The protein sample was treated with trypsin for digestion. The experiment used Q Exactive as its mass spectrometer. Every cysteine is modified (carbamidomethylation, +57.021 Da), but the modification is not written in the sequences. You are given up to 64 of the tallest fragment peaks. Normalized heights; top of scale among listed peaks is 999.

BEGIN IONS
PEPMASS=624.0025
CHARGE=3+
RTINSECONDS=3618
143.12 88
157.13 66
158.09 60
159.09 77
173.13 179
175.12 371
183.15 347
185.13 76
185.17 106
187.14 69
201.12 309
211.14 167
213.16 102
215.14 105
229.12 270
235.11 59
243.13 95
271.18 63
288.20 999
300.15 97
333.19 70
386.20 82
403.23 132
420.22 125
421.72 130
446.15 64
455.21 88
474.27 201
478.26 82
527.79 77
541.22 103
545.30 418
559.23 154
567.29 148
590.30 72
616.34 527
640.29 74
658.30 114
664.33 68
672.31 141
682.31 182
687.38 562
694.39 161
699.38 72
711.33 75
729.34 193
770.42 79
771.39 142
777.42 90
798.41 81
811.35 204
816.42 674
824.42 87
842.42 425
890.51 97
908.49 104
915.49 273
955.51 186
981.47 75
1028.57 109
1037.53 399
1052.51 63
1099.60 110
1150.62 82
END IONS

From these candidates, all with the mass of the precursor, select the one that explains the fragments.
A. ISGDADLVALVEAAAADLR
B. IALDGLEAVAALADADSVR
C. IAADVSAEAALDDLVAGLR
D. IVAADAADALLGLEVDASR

The answer is A. Matched b and y ions by option: 17 for A, 2 for B, 3 for C and 4 for D.

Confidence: very high
Fragment matches: 157.13 -> internal-AL-CO | 158.09 -> y1-NH3 | 173.13 -> a2 | 175.12 -> y1 | 185.13 -> internal-AL | 185.17 -> internal-LV-CO | 201.12 -> b2 | 213.16 -> internal-LV | 271.18 -> y2-NH3 | 288.20 -> y2 | 300.15 -> internal-ADL | 386.20 -> y3-NH3 | 403.23 -> y3 | 474.27 -> y4 | 545.30 -> y5 | 559.23 -> b6 | 616.34 -> y6 | 672.31 -> b7 | 687.38 -> y7 | 771.39 -> b8 | 798.41 -> y8-H2O | 816.42 -> y8 | 824.42 -> b9-H2O | 842.42 -> b9 | 915.49 -> y9 | 955.51 -> b10 | 1028.57 -> y10 | 1099.60 -> y11
Probably co-isolated: EVLSFIEAGLEDFSASR (3+), giving 229.12 -> b2 | 333.19 -> y3 | 420.22 -> y4 | 567.29 -> y5 | 682.31 -> y6 | 811.35 -> y7 | 981.47 -> y9 | 1052.51 -> y10